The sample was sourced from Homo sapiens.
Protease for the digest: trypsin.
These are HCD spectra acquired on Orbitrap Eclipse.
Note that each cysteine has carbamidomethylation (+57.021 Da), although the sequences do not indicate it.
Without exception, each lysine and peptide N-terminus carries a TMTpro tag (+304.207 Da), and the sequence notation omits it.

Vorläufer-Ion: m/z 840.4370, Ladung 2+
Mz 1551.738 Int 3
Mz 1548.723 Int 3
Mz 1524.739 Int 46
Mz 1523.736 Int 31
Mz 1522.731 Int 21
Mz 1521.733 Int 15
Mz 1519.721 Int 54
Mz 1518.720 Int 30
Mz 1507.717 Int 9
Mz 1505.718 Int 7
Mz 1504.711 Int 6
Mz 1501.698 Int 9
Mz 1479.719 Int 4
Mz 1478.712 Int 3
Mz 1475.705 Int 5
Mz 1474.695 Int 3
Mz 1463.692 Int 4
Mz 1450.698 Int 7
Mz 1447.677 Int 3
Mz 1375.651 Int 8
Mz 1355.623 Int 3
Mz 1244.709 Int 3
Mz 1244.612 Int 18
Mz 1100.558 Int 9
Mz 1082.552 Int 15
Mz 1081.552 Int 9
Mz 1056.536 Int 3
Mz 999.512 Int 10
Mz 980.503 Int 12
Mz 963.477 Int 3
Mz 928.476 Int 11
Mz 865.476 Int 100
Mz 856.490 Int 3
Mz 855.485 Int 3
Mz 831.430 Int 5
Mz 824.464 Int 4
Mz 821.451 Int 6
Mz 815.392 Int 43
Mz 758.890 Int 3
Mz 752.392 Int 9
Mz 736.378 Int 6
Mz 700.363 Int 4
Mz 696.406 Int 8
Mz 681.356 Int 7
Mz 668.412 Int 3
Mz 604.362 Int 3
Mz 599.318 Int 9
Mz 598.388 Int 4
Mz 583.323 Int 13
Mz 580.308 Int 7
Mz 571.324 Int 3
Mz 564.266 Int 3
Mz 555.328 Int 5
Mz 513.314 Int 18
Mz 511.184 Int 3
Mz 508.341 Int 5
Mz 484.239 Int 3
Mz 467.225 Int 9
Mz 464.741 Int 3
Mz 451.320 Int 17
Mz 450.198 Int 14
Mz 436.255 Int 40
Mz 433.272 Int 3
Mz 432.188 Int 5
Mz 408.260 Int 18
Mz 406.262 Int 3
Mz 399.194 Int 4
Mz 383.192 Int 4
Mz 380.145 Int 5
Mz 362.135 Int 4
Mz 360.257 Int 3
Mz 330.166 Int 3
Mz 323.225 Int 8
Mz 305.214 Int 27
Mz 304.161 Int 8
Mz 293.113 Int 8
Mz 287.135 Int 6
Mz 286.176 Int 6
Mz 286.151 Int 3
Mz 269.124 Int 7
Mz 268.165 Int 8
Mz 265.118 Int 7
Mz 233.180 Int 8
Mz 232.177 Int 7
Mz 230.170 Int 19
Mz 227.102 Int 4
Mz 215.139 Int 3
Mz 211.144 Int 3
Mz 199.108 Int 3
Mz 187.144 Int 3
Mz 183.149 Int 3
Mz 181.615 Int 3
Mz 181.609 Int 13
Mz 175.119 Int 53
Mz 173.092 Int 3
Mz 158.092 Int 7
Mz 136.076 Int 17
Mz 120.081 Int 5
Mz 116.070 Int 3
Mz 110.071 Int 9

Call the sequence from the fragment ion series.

Precursor record: m/z 840.4370 | charge 2+ | neutral mass 1678.859 Da.

y ions: C-terminus first, starting mass water plus a proton (19.018):
y1 175.119: +156.101 = R
y2 304.161: +129.042 = E
y3 467.225: +163.064 = Y
y4 580.308: +113.083 = L/I
y5 681.356: +101.048 = T
y6 752.392: +71.036 = A
y7 865.476: +113.084 = L/I
y8 980.503: +115.027 = D
y9 1081.552: +101.049 = T
y10 1244.612: +163.060 = Y
Subtracting the last y ion from MH+: 435.25 = M with the terminal +304.21

b ions read from the N-terminal end; the starting point is a proton (1.007):
b1 436.255: +435.248 = M with the terminal +304.21
b2 599.318: +163.063 = Y
b3 700.363: +101.045 = T
b4 815.392: +115.029 = D
b5 928.476: +113.084 = L/I
b6 999.512: +71.036 = A
b7 1100.558: +101.046 = T

The match is the peptide MYTDLATIYER. Its calculated mass is 1678.856 Da. Note that the steps do not separate L from I.

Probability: 0.99
Peaks accounted for: {"136.076": "immonium Y", "158.092": "y1-NH3", "173.092": "int(AT)", "175.119": "y1", "187.144": "int(TI-CO)", "215.139": "int(TI)", "265.118": "int(YT)", "268.165": "int(LAT-H2O)", "286.151": "y2-H2O", "286.176": "int(LAT)", "287.135": "y2-NH3", "293.113": "int(YE)", "304.161": "y2", "305.214": "cleaved tag", "330.166": "int(TDL)", "362.135": "int(YTD-H2O)", "380.145": "int(YTD)", "408.260": "a1", "436.255": "b1", "450.198": "y3-NH3", "467.225": "y3", "571.324": "a2", "580.308": "y4", "599.318": "b2", "681.356": "y5", "700.363": "b3", "752.392": "y6", "815.392": "b4", "831.430": "precursor-H2O 2+", "865.476": "y7", "928.476": "b5", "963.477": "y8-NH3", "980.503": "y8", "999.512": "b6", "1081.552": "y9", "1082.552": "b7-H2O", "1100.558": "b7", "1244.612": "y10"}